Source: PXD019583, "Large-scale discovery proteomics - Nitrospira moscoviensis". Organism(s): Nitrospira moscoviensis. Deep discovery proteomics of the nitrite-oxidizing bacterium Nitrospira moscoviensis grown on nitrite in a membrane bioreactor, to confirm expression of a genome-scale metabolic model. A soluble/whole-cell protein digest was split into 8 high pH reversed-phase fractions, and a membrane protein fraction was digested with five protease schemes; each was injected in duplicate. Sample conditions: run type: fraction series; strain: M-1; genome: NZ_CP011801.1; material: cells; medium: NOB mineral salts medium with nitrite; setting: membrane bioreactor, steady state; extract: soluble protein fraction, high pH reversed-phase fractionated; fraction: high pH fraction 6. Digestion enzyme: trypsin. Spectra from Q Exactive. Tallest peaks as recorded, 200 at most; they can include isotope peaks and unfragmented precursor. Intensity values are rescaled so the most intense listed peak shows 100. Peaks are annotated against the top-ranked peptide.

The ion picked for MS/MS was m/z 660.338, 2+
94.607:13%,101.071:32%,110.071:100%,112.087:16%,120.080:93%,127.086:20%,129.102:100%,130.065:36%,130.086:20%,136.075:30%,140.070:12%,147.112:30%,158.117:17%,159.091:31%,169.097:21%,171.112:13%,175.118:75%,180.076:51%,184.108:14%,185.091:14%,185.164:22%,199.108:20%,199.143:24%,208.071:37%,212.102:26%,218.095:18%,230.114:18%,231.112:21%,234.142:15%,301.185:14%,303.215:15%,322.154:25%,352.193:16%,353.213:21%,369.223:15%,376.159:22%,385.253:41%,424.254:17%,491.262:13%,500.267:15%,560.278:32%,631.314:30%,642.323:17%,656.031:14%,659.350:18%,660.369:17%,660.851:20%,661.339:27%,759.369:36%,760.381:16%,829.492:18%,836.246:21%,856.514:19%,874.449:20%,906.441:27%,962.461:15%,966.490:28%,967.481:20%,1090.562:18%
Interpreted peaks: {"175.118": "y1 +R", "369.223": "y3 +PP", "500.267": "y4 +M", "759.369": "y7 +SAT", "906.441": "y8 +F", "1090.562": "y10 +AL", "230.114": "b2 +QT", "352.193": "y3-NH3", "212.102": "b2-H2O", "631.314": "b6-NH3", "101.071": "a1", "112.087": "R-NH3 immonium", "120.080": "F immonium"}
Putative peptide: QTALFSATMPPR (confidence 0.99)
Modified residues: none
Calculated monoisotopic mass: 1318.6704 Da
Intensity explained: 27%
Cleavages seen: 6 of 11
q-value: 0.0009
Protein: DEAD-box ATP-dependent RNA helicase RhpA (deaD, A0A0K2GCU7)
Location: 195-206
Taxon: Nitrospira moscoviensis